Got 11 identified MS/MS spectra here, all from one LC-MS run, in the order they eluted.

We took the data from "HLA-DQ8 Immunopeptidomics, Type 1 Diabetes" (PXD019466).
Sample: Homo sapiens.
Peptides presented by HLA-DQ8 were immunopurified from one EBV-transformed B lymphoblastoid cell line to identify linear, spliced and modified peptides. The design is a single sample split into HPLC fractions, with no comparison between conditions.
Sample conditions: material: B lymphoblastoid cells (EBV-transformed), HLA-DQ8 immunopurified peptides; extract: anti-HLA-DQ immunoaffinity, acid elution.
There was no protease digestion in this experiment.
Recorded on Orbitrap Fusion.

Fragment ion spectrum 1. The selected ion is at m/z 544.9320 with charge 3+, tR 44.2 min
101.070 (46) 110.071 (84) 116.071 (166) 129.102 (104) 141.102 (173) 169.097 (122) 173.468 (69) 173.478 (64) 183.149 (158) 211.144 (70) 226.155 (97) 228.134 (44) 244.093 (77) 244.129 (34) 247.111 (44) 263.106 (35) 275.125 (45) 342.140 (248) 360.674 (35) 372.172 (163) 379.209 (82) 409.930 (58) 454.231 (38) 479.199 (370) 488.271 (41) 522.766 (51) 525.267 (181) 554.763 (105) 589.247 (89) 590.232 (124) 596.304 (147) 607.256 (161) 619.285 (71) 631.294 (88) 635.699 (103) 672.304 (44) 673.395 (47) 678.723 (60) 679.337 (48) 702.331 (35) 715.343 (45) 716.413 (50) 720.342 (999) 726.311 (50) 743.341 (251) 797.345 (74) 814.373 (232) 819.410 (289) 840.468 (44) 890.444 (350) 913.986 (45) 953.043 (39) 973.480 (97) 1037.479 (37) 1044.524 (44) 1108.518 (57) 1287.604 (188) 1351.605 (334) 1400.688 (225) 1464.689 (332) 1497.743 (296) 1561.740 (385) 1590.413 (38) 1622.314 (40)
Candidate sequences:
1. APLNEAM[Oxidation]AVLQHHDA (confidence 99%)
Mods: oxidation on M7
Elemental formula: C69H109N21O23S
Theoretical neutral mass: 1631.7726 Da
Matched intensity: 83%
Species: Homo sapiens
Identified fragments: {"342.140": "y3+", "479.199": "y4+", "607.256": "y5+", "720.342": "y6+", "360.674": "y6++", "819.410": "y7+", "890.444": "y8+", "1037.479": "y9+", "1108.518": "y10+", "554.763": "y10++", "619.285": "y11++", "1351.605": "y12+", "1464.689": "y13+", "1561.740": "y14+", "169.097": "b2+", "525.267": "b5+", "596.304": "b6+", "743.341": "b7+", "814.373": "b8+", "589.247": "y5-H2O+", "590.232": "y5-NH3+", "702.331": "y6-H2O+", "973.480": "y9-CH4SO+", "1044.524": "y10-CH4SO+", "522.766": "y10-CH4SO++", "1287.604": "y12-CH4SO+", "1400.688": "y13-CH4SO+", "1497.743": "y14-CH4SO+", "679.337": "b7-CH4SO+", "726.311": "b7-NH3+", "797.345": "b8-NH3+", "141.102": "a2+", "715.343": "a7+", "183.149": "PL-CO internal", "211.144": "PL internal", "228.134": "LN internal", "244.093": "NE internal", "275.125": "HH internal", "379.209": "LQH internal", "454.231": "PLNE internal", "672.304": "PLNEAM[Oxidation] internal", "101.070": "imm. Q", "110.071": "imm. H"}

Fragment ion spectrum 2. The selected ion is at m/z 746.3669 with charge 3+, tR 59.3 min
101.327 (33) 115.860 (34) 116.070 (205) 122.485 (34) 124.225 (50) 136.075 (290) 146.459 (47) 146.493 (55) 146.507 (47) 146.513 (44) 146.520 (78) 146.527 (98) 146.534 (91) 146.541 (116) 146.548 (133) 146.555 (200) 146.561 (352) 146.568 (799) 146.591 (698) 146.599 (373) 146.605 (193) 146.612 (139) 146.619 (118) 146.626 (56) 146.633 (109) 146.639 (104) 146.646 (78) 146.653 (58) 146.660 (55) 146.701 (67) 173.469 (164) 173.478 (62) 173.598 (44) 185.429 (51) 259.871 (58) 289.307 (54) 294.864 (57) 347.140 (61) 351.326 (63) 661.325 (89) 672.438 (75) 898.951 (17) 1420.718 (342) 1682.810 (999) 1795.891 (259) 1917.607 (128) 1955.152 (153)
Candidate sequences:
1. GPSGQKTIHSEQAVFDIYYP (confidence 90%)
Mods: none
Elemental formula: C102H149N25O32
Theoretical neutral mass: 2236.0800 Da
Matched intensity: 29%
Species: Homo sapiens
Identified fragments: {"116.070": "y1+", "661.325": "b13++", "1420.718": "b14+", "1682.810": "b16+", "1795.891": "b17+", "136.075": "imm. Y"}

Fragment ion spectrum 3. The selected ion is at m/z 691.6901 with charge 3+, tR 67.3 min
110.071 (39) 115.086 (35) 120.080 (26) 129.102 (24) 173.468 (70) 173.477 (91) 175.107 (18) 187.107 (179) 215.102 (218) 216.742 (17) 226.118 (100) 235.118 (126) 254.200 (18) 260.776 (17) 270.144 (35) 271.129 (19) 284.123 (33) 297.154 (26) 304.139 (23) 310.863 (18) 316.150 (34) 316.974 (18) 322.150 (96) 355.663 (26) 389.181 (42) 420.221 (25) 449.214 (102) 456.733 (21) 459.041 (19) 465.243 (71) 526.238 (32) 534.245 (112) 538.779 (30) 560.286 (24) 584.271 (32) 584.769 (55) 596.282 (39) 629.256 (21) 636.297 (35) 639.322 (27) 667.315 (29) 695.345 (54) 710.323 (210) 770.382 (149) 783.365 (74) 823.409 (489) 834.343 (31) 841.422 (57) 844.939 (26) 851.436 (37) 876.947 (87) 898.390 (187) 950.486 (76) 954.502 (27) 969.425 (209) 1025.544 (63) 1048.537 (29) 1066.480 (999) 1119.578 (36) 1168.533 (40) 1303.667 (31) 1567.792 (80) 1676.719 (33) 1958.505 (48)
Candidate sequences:
1. SPHPYQLPQALAPHVDFVG (confidence 90%)
Mods: none
Elemental formula: C97H141N25O26
Theoretical neutral mass: 2072.0480 Da
Matched intensity: 30%
Species: Homo sapiens
Identified fragments: {"175.107": "y2+", "770.382": "y7+", "841.422": "y8+", "954.502": "y9+", "1025.544": "y10+", "322.150": "b3+", "710.323": "b6+", "355.663": "b6++", "823.409": "b7+", "1048.537": "b9+", "560.286": "b10++", "1303.667": "b12+", "304.139": "b3-H2O+", "297.154": "PQA internal", "389.181": "PYQ internal", "449.214": "PHVD internal", "526.238": "HPYQ internal", "596.282": "PHVDF internal", "110.071": "imm. H", "120.080": "imm. F"}

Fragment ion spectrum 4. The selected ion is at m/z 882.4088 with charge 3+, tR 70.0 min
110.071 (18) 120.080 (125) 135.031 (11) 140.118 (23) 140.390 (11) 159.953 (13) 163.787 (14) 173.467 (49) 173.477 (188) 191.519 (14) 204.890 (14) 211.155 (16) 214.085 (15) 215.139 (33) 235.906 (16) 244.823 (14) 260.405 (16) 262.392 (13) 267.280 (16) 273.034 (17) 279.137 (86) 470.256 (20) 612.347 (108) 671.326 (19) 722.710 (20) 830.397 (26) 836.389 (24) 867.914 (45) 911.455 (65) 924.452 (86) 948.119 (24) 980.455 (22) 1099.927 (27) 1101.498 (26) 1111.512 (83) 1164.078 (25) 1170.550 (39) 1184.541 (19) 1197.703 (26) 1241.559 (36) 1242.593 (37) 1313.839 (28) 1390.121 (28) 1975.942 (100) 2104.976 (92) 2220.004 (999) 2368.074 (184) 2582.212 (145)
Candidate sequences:
1. LDRNLPSDSQDLGQHGLEEDFM[Oxidation]L (confidence 90%)
Mods: oxidation on M22
Elemental formula: C111H173N31O42S
Theoretical neutral mass: 2644.2075 Da
Matched intensity: 56%
Species: Homo sapiens
Identified fragments: {"279.137": "y2+", "612.347": "b5+", "911.455": "b8+", "1241.559": "b11+", "1975.942": "b18+", "2104.976": "b19+", "2220.004": "b20+", "215.139": "y2-CH4SO+", "830.397": "b15-NH3++", "1101.498": "b20-H2O++", "110.071": "imm. H", "120.080": "imm. F"}

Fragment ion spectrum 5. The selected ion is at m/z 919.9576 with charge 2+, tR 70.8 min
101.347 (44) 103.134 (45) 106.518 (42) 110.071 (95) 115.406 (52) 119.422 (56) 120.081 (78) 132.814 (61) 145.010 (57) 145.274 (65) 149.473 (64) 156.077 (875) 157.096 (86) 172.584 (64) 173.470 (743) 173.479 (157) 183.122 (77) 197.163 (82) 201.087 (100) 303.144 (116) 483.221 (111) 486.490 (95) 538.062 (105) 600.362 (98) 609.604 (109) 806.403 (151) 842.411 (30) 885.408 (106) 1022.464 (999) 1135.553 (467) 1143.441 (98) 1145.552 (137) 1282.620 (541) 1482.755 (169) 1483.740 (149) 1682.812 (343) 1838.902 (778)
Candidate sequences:
1. GVAESLFLPRTDYSFH (confidence 99%)
Mods: none
Elemental formula: C85H123N21O25
Theoretical neutral mass: 1837.8999 Da
Matched intensity: 65%
Species: Homo sapiens
Identified fragments: {"156.077": "y1+", "303.144": "y2+", "1022.464": "y8+", "1135.553": "y9+", "1282.620": "y10+", "1482.755": "y12+", "806.403": "y13++", "1682.812": "y14+", "157.096": "b2+", "842.411": "b15++", "1838.902": "p+", "201.087": "AE internal", "110.071": "imm. H", "120.081": "imm. F"}

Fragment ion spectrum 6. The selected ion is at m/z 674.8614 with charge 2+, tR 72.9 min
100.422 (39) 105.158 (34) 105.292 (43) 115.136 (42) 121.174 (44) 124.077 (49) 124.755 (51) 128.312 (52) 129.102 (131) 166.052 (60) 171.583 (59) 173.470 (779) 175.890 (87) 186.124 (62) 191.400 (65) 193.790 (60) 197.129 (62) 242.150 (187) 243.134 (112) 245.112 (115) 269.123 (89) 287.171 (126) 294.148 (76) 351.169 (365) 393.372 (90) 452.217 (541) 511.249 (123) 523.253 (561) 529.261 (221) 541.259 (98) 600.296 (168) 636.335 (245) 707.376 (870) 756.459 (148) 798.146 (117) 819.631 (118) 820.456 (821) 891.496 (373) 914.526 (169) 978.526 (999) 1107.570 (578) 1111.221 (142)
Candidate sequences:
1. GALESAIAIATGKM[Oxidation] (confidence 99%)
Mods: oxidation on M14
Elemental formula: C57H101N15O20S
Theoretical neutral mass: 1347.7068 Da
Matched intensity: 72%
Species: Homo sapiens
Identified fragments: {"166.052": "y1+", "294.148": "y2+", "351.169": "y3+", "452.217": "y4+", "523.253": "y5+", "636.335": "y6+", "707.376": "y7+", "820.456": "y8+", "891.496": "y9+", "978.526": "y10+", "1107.570": "y11+", "242.150": "b3+", "529.261": "b6+", "287.171": "y3-CH4SO+", "756.459": "y8-CH4SO+", "914.526": "y10-CH4SO+", "511.249": "b6-H2O+", "186.124": "GK internal", "243.134": "LE internal"}

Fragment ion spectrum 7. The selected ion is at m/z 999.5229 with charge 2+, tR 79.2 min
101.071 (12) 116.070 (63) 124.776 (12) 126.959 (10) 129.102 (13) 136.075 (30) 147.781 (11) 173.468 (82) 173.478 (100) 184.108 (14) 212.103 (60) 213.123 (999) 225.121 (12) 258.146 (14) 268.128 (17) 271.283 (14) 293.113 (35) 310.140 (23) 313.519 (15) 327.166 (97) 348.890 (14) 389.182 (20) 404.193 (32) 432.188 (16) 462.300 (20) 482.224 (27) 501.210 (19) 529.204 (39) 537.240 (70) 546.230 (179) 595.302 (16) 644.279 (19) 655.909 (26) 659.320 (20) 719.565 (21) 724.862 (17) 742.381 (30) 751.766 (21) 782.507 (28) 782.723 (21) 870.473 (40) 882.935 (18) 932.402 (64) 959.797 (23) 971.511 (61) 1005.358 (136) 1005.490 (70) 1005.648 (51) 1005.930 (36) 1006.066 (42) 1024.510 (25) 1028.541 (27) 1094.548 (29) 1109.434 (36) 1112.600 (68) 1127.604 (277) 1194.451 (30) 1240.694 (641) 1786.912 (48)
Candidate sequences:
1. KPPTADLFTGVLPNGYNPP (confidence 90%)
Mods: none
Elemental formula: C93H140N22O27
Theoretical neutral mass: 1997.0258 Da
Matched intensity: 64%
Species: Homo sapiens
Identified fragments: {"116.070": "y1+", "213.123": "y2+", "327.166": "y3+", "870.473": "b8+", "971.511": "b9+", "1028.541": "b10+", "1127.604": "b11+", "1240.694": "b12+", "310.140": "y3-NH3+", "184.108": "PN-CO internal", "212.103": "PN internal", "258.146": "TGV internal", "432.188": "PNGY internal", "482.224": "PPTAD internal", "546.230": "PNGYN internal", "136.075": "imm. Y"}

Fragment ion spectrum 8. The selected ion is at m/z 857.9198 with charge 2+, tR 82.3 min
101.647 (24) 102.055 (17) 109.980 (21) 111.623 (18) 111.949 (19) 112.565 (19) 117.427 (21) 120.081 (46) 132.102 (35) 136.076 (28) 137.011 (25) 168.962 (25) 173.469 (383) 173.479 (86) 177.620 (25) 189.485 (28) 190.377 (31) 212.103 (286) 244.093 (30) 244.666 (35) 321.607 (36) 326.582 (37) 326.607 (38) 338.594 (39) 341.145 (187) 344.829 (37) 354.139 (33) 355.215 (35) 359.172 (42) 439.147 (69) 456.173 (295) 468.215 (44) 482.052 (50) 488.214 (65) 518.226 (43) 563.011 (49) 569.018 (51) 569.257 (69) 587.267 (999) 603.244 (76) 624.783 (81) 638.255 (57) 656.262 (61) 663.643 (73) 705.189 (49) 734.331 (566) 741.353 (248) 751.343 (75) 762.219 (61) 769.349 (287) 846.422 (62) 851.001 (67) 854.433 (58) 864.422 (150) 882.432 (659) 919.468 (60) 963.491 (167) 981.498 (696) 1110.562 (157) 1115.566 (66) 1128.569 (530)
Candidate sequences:
1. TDHGSTGILVFPNEDL (confidence 90%)
Mods: none
Elemental formula: C75H115N19O27
Theoretical neutral mass: 1713.8210 Da
Matched intensity: 75%
Species: Homo sapiens
Identified fragments: {"132.102": "y1+", "587.267": "y5+", "734.331": "y6+", "354.139": "b3+", "656.262": "b7+", "769.349": "b8+", "882.432": "b9+", "981.498": "b10+", "1128.569": "b11+", "569.257": "y5-H2O+", "638.255": "b7-H2O+", "751.343": "b8-H2O+", "864.422": "b9-H2O+", "963.491": "b10-H2O+", "1110.562": "b11-H2O+", "741.353": "a8+", "854.433": "a9+", "212.103": "PN internal", "244.093": "NE internal", "341.145": "PNE internal", "359.172": "FPN internal", "456.173": "PNED internal", "488.214": "FPNE internal", "102.055": "imm. E", "120.081": "imm. F"}

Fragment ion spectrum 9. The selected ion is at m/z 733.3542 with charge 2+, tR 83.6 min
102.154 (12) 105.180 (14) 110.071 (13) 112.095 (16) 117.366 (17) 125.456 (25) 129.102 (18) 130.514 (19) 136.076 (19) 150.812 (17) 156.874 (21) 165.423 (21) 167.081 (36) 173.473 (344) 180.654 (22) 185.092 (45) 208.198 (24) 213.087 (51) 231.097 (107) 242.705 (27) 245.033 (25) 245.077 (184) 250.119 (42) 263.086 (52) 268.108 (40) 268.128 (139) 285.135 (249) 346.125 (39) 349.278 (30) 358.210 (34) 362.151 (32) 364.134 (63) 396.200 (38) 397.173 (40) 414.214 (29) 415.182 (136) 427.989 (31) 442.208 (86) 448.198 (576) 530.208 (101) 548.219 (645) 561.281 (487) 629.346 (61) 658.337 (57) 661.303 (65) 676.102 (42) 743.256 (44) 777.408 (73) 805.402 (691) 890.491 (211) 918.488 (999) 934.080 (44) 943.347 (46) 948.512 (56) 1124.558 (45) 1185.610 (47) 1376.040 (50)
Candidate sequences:
1. FHYLPFLPSTED (confidence 99%)
Mods: none
Elemental formula: C71H96N14O20
Theoretical neutral mass: 1464.6925 Da
Matched intensity: 77%
Species: Homo sapiens
Identified fragments: {"263.086": "y2+", "364.134": "y3+", "548.219": "y5+", "661.303": "y6+", "285.135": "b2+", "448.198": "b3+", "561.281": "b4+", "658.337": "b5+", "805.402": "b6+", "918.488": "b7+", "245.077": "y2-H2O+", "346.125": "y3-H2O+", "530.208": "y5-H2O+", "1185.610": "b10-H2O+", "777.408": "a6+", "890.491": "a7+", "167.081": "PS-H2O internal", "185.092": "PS internal", "213.087": "TE-H2O internal", "231.097": "TE internal", "358.210": "LPF internal", "414.214": "HYL internal", "415.182": "PSTE internal", "110.071": "imm. H", "136.076": "imm. Y"}

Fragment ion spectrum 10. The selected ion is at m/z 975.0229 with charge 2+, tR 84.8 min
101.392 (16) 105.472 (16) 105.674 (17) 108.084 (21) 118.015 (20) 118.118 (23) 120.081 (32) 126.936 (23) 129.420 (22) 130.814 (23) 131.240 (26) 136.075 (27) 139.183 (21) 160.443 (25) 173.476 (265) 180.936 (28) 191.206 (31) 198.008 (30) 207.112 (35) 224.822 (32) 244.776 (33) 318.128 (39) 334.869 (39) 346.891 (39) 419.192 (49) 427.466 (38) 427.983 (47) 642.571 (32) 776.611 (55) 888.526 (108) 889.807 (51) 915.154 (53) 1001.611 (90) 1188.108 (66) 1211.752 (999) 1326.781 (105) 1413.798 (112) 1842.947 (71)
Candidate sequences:
1. TESFASDPILYRPVAVAL (confidence 90%)
Mods: none
Elemental formula: C90H141N21O27
Theoretical neutral mass: 1948.0306 Da
Matched intensity: 55%
Species: Homo sapiens
Identified fragments: {"888.526": "y8+", "1001.611": "y9+", "1211.752": "y11+", "1326.781": "y12+", "1413.798": "y13+", "318.128": "b3+", "120.081": "imm. F", "136.075": "imm. Y"}

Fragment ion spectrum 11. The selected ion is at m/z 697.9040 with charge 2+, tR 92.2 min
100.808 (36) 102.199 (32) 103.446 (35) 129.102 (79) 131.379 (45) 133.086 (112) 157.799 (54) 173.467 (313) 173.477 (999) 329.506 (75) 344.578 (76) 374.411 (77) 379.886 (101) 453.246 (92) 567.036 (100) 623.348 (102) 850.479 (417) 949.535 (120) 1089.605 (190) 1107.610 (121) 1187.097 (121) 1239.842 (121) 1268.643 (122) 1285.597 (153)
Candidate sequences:
1. GPGAAVVAGAVVGTLVG (confidence 90%)
Mods: none
Elemental formula: C62H107N17O19
Theoretical neutral mass: 1393.7929 Da
Matched intensity: 28%
Species: Homo sapiens
Identified fragments: {"453.246": "b6+", "623.348": "b8+", "850.479": "b11+", "949.535": "b12+", "1107.610": "b14+", "1089.605": "b14-H2O+"}